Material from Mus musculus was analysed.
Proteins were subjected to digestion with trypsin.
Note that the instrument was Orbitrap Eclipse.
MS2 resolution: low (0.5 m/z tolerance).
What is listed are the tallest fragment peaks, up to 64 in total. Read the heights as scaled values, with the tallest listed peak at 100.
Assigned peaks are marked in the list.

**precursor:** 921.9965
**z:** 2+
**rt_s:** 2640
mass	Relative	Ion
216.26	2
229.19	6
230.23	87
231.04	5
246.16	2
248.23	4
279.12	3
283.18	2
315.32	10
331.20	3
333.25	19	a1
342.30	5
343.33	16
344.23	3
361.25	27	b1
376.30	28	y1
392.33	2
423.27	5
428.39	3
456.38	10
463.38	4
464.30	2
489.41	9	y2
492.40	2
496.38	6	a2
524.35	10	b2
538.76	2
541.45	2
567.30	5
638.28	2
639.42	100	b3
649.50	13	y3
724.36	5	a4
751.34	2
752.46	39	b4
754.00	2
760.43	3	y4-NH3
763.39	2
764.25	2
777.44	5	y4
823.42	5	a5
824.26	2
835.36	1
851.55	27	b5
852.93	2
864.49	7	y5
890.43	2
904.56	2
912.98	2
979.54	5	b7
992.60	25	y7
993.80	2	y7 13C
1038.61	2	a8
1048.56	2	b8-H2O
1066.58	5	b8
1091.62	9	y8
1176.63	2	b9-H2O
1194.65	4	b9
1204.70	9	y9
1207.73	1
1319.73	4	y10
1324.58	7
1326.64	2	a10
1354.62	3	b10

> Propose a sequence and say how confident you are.
(tmt)-MYDLVAGSQC(cam)LK(tmt)
Est. probability: 0.99

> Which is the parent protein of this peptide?
Glycerol-3-phosphate dehydrogenase, mitochondrial (Gpd2, Q64521), residues 179 to 190.

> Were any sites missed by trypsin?
None were missed.

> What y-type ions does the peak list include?
y1, y2, y3, y4, y5, y7, y8, y9 and y10.